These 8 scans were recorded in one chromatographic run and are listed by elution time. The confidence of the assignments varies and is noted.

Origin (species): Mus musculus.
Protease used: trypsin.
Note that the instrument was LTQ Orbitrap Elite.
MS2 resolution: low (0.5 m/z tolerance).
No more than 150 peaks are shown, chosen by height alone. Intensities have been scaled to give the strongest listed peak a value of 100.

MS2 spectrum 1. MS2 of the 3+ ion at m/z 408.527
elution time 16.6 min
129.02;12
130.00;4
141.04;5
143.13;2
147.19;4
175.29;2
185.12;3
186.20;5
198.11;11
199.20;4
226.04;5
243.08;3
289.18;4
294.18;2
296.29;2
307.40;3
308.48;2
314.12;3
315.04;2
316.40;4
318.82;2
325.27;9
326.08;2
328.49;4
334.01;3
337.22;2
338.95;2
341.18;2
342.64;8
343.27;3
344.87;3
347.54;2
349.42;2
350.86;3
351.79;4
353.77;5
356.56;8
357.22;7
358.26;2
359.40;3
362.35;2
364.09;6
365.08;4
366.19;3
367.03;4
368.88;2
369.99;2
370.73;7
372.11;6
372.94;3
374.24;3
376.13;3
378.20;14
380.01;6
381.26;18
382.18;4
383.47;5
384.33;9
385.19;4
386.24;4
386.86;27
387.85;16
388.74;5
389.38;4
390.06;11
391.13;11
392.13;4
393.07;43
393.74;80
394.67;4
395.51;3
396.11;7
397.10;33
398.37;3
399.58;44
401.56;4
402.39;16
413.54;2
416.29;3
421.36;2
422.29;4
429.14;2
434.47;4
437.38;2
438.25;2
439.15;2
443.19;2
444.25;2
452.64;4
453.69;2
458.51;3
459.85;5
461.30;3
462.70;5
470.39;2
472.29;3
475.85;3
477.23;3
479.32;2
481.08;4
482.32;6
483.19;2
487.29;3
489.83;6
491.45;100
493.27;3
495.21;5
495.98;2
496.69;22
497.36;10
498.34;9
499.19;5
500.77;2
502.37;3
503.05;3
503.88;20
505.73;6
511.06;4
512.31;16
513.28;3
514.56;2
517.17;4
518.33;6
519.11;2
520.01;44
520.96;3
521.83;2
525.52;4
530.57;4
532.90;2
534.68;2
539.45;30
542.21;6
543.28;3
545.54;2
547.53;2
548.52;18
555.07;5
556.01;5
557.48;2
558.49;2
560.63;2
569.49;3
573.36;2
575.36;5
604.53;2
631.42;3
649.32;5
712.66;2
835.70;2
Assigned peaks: y1 147.19 | y3 381.26 | y4 512.31 | y5 649.32 | y5²⁺ 325.27 | y6²⁺ 391.13 | y9²⁺ 491.45 | b4 357.22 | b9²⁺ 503.88 | b10²⁺ 539.45 | y1-H2O 129.02 | y3 iso1 382.18 | y4 iso1 513.28
Likeliest peptide: (cam)-GKGGSMHMYAK
Certainty: long shot
Close rivals: GK(cam)GGSMHMYAK [long shot]; GKGGSM(cam)HMYAK [long shot]

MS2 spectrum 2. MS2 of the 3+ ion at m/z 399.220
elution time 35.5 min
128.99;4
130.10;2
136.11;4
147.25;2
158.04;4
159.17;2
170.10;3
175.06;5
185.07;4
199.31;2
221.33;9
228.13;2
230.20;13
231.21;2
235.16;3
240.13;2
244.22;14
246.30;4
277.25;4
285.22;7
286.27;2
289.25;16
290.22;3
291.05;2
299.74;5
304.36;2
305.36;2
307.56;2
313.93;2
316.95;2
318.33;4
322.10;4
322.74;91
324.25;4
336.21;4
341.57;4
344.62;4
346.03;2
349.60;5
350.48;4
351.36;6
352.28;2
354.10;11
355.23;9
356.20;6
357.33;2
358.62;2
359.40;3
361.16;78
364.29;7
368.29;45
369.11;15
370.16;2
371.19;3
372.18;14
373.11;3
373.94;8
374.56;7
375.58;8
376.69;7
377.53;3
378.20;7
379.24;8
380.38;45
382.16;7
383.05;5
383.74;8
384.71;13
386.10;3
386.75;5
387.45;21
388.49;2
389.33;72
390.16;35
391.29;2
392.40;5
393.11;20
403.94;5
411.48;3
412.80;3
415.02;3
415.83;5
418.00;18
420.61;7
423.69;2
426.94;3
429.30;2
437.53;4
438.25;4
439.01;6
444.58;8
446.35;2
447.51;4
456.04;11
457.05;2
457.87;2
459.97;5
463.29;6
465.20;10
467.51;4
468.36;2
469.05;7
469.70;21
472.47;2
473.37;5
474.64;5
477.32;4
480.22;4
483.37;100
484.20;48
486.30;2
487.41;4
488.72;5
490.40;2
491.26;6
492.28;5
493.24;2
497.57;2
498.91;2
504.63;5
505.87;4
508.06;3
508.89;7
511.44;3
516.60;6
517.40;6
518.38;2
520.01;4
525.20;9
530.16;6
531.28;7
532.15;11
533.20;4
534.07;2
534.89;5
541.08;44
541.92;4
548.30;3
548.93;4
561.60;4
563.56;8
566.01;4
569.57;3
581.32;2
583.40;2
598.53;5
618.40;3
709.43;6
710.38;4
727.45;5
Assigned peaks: y4 487.41 | y4²⁺ 244.22 | y6 727.45 | b3 372.18 | b9²⁺ 525.20 | b3-H2O 354.10 | b3 iso1 373.11
Likeliest peptide: HFSPEE(-h2o)LKVK
Certainty: long shot
Close rivals: none

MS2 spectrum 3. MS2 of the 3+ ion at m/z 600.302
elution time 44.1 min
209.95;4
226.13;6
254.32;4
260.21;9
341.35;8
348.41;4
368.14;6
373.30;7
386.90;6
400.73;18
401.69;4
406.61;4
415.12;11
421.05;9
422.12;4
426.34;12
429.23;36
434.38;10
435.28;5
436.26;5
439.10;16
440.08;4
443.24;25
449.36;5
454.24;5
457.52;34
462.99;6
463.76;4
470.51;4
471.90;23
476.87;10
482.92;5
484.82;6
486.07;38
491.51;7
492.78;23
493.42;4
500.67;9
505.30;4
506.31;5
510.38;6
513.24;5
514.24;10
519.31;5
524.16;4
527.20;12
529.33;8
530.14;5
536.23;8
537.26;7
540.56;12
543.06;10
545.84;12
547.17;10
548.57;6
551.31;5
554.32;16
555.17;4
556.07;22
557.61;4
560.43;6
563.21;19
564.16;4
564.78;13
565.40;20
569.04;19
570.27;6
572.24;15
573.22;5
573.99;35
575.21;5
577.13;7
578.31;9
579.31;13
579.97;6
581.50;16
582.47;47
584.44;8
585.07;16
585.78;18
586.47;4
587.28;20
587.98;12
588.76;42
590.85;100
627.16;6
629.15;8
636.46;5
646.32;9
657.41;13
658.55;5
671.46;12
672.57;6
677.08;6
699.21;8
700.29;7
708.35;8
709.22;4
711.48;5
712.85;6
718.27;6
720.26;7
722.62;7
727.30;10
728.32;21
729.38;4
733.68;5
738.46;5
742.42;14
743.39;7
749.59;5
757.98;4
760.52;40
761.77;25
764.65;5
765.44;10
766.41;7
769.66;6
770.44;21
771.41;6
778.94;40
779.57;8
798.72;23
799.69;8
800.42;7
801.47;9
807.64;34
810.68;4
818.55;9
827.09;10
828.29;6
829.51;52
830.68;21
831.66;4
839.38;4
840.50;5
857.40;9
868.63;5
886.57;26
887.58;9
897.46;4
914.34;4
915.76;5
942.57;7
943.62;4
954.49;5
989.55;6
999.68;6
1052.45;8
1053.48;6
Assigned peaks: -
Likeliest peptide: unidentified

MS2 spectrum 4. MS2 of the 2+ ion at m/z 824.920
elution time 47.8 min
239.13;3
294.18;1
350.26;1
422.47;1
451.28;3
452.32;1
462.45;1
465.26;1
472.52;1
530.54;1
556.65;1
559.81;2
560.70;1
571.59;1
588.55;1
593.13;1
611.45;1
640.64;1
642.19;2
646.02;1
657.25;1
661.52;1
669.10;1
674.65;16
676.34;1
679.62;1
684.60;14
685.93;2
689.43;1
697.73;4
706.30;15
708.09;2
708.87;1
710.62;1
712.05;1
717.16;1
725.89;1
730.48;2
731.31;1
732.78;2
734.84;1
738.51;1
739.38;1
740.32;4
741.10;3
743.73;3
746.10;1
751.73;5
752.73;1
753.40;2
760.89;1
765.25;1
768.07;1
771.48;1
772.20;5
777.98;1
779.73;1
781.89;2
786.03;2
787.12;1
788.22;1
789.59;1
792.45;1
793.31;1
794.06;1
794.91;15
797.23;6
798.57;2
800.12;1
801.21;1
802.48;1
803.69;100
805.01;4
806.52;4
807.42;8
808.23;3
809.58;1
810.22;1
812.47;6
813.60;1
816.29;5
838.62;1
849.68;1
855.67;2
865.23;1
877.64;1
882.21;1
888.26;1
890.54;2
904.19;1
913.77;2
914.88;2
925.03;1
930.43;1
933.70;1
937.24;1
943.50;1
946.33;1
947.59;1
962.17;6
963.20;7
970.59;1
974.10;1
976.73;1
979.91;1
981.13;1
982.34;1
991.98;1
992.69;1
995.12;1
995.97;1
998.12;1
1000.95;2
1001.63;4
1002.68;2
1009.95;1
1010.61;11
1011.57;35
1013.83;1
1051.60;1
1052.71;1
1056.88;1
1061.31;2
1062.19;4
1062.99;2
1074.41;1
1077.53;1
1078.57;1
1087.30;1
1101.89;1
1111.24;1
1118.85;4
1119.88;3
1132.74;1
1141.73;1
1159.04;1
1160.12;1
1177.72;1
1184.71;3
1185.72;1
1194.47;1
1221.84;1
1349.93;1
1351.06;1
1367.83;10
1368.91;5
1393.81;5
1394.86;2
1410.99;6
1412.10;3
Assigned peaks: y5 684.60 | y9 1184.71 | y11²⁺ 706.30 | b2 239.13 | y11-NH3 1393.81 | y9 iso1 1185.72 | y11-NH3 iso1 1394.86
Likeliest peptide: THPETLDK(carb)FDKFK
Certainty: long shot
Close rivals: THPETLDKFDKFK(carb) [long shot]

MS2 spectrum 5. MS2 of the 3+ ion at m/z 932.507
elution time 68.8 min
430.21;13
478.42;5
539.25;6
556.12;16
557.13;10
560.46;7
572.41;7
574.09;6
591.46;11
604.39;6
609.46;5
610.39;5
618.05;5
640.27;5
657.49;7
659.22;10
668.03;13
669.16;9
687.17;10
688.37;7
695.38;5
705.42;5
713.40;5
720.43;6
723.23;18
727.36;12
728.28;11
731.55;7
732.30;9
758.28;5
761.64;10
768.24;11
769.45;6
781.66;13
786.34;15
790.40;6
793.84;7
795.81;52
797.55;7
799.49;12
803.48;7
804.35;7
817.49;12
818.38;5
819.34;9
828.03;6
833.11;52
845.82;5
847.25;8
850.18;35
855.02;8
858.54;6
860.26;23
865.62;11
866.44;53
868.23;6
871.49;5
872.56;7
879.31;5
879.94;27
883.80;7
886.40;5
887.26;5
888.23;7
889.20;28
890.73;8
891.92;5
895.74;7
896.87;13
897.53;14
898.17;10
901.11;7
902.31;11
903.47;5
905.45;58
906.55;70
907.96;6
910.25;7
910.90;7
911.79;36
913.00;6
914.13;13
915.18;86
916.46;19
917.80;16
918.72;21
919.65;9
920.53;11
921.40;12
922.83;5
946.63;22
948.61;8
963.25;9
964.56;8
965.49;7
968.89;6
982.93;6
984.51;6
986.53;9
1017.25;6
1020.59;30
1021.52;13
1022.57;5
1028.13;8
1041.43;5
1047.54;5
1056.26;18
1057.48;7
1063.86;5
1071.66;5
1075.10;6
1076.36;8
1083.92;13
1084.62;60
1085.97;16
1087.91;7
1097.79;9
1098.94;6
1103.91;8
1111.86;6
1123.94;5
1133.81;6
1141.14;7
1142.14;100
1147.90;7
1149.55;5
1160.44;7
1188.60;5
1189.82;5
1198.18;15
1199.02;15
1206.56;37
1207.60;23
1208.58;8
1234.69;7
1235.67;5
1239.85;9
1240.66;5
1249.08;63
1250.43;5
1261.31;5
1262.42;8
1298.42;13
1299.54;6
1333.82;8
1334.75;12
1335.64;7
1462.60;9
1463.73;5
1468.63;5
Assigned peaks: y5 591.46 | y6 720.43 | y8 905.45 | y9 1020.59 | y10 1206.56 | y11 1334.75 | y12 1462.60 | y12²⁺ 732.30 | y13²⁺ 781.66 | y14²⁺ 850.18 | y15²⁺ 906.55 | y16²⁺ 963.25 | y20³⁺ 761.64 | y21²⁺ 1198.18 | y22²⁺ 1249.08 | y22³⁺ 833.11 | y23²⁺ 1298.42 | b9 871.49 | b10 984.51 | b11 1097.79 | b12 1234.69 | b13 1333.82 | b15²⁺ 795.81 | y9 iso1 1021.52 | b11 iso1 1098.94 | y10 iso1 1207.60 | b12 iso1 1235.67 | y11 iso1 1335.64 | y12 iso1 1463.73
Likeliest peptide: SLVTLDGGKLIHVQKWN(deam)GQETTLTR
Certainty: near certain
Close rivals: none
Matched intensity: 31%
Protein's organism: Mus musculus

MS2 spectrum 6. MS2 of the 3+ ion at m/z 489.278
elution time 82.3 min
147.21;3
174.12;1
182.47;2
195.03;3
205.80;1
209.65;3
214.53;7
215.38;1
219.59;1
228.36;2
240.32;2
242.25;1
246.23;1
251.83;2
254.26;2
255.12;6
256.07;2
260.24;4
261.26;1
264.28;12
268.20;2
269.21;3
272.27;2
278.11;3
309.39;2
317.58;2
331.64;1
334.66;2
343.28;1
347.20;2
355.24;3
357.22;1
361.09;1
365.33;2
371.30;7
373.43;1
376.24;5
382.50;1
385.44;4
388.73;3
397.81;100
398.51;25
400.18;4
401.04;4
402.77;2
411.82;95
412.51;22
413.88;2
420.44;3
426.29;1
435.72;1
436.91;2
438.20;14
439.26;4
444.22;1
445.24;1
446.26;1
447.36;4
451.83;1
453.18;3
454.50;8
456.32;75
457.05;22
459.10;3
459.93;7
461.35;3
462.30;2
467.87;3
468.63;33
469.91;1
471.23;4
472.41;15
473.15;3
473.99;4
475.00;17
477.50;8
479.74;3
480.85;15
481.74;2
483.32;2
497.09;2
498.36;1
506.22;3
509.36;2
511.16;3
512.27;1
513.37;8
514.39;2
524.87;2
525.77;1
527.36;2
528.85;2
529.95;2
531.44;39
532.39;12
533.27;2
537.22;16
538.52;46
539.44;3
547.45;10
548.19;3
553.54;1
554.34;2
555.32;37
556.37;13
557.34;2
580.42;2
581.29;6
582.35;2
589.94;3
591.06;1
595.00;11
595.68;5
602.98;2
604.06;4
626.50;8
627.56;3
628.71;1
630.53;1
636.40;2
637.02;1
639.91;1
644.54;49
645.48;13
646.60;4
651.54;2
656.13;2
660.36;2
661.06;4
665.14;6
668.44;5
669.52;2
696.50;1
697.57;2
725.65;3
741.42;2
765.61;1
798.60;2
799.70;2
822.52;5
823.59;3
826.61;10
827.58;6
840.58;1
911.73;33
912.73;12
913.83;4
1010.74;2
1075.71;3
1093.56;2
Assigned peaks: -
Likeliest peptide: unidentified

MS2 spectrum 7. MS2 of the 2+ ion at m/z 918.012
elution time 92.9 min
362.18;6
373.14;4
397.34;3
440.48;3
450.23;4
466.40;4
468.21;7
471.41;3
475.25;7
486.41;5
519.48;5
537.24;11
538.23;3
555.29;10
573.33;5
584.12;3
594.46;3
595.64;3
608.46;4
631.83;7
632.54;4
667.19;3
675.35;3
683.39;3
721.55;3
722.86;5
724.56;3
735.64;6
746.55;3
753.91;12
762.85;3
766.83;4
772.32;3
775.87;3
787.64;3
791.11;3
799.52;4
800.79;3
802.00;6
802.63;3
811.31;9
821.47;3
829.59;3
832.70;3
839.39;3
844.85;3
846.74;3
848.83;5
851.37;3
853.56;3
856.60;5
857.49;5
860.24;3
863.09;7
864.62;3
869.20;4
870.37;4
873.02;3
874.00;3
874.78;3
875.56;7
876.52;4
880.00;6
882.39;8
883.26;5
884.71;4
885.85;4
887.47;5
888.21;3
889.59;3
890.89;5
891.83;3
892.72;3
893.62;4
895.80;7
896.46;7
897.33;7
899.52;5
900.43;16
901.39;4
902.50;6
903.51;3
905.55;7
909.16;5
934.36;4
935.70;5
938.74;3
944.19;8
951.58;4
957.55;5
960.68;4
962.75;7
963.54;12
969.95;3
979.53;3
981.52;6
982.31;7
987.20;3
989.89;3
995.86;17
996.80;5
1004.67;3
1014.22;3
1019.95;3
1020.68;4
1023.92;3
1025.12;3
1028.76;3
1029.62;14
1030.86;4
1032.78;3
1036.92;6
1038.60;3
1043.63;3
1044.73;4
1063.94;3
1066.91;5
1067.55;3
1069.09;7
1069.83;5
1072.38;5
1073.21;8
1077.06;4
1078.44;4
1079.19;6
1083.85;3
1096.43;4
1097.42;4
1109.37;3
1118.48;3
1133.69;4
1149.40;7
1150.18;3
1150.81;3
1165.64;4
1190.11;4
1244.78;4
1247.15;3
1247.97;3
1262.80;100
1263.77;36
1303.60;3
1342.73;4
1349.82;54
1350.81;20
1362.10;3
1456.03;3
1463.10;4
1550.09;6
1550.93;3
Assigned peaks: -
Likeliest peptide: no reliable match

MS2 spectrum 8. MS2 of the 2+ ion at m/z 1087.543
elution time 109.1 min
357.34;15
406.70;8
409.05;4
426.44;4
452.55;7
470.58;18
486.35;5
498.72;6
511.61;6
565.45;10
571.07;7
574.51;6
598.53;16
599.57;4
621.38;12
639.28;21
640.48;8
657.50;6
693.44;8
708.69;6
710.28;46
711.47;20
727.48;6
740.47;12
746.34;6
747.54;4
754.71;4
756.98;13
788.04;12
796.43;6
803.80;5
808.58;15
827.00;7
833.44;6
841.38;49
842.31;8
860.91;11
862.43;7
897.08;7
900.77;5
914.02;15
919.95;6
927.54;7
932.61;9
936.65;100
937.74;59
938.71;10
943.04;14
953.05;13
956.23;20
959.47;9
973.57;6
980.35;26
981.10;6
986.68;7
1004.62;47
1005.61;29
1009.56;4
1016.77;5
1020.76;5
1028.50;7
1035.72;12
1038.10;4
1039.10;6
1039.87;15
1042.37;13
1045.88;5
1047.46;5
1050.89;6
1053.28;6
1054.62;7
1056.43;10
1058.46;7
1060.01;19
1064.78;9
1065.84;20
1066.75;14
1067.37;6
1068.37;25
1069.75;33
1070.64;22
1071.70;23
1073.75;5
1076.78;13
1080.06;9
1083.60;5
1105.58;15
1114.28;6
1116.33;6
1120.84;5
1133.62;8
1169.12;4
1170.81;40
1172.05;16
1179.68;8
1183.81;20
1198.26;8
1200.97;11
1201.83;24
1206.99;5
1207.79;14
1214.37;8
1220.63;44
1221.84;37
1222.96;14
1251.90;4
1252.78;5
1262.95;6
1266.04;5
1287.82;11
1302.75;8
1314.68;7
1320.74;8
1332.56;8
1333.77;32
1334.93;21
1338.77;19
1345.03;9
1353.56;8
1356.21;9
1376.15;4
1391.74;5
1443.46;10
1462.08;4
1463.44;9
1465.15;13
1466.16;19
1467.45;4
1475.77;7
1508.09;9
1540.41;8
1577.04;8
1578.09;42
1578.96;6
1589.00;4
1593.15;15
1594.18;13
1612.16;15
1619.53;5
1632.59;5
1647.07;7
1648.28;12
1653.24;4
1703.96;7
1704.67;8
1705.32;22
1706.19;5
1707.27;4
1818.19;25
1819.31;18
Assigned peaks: -
Likeliest peptide: no peptide assigned